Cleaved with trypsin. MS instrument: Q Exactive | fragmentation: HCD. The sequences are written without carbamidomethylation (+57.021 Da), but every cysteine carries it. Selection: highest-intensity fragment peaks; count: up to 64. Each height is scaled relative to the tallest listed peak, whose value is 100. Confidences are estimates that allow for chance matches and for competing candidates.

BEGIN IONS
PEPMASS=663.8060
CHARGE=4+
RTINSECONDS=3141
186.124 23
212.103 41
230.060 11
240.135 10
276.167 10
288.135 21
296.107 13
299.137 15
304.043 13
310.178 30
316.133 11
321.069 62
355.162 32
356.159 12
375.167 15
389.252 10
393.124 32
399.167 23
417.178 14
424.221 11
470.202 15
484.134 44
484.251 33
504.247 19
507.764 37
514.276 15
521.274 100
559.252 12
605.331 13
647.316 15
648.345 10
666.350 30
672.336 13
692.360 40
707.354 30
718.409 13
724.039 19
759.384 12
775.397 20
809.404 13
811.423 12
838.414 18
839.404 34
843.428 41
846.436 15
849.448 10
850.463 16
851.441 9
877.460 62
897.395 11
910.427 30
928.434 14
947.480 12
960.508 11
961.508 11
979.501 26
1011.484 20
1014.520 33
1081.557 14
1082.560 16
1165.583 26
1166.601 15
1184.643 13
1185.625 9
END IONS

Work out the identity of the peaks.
{"y2": 310.18, "y3": 424.22, "y4": 521.27, "y5": 707.35, "y7": 877.46, "y8": 1014.52, "y8²⁺": 507.76, "y11²⁺": 666.35, "y13²⁺": 759.38, "y15²⁺": 843.43, "y18²⁺": 979.50, "b2": 321.07, "b3": 484.13, "y4-NH3": 504.25, "GK internal": 186.12, "PN internal": 212.10, "PAA internal": 240.14, "PNS internal": 299.14, "PAAD internal": 355.16, "PNSG internal": 356.16, "YPN internal": 375.17, "PNSGK internal": 484.25, "PAADFG internal": 559.25}

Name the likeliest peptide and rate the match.
CCYPNSGKPAADFGIHGLWPNYK [confident]